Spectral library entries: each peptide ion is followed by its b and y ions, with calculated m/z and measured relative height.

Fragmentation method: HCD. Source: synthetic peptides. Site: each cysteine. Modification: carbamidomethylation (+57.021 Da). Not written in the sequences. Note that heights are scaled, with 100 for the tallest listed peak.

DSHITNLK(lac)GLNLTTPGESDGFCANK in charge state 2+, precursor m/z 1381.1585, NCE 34
147.113   6 = y1
261.156   9 = y2
332.193   13 = y3
340.125   100 = b3
453.209   34 = b4
554.257   13 = b5
668.300   20 = b6
696.313   8 = y6
781.384   24 = b7
981.500   14 = b8
1038.521   14 = b9

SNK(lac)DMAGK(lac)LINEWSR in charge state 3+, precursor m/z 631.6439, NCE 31
175.119   70 = y1
202.082   15 = b2
262.151   15 = y2
289.140   4 = y4 2+
402.198   15 = b3
402.704   4 = y6 2+
448.230   30 = y3
488.724   6 = b8 2+
517.225   18 = b4
577.273   16 = y4
648.266   19 = b5
691.316   100 = y5
719.303   23 = b6
746.367   11 = y12 2+
776.324   14 = b7
804.400   91 = y6
917.484   44 = y7
976.440   27 = b8
1089.525   7 = b9
1174.621   1 = y9
1245.659   2 = y10
1445.694   1 = b12

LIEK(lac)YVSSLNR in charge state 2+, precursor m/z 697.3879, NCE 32
175.119   38 = y1
227.175   34 = b2
289.162   10 = y2
356.218   16 = b3
402.246   18 = y3
489.278   15 = y4
519.783   5 = y8 2+
553.311   2 = b9 2+
556.334   12 = b4
576.310   70 = y5
640.846   1 = y10 2+
675.378   69 = y6
818.466   1 = b6
838.442   100 = y7
992.530   2 = b8
1038.558   50 = y8
1105.614   1 = b9
1167.600   81 = y9
1280.684   2 = y10

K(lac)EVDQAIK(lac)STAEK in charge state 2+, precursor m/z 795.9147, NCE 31
147.113   100 = y1
276.155   9 = y2
330.166   74 = b2
429.234   38 = b3
448.240   9 = y4
524.288   2 = y9 2+
535.272   39 = y5
544.261   15 = b4
631.335   5 = y11 2+
672.320   10 = b5
735.388   29 = y6
743.357   7 = b6
848.472   25 = y7
856.441   2 = b7
919.509   34 = y8
1047.568   19 = y9
1162.595   29 = y10
1244.637   11 = b10
1261.663   48 = y11
1390.706   7 = y12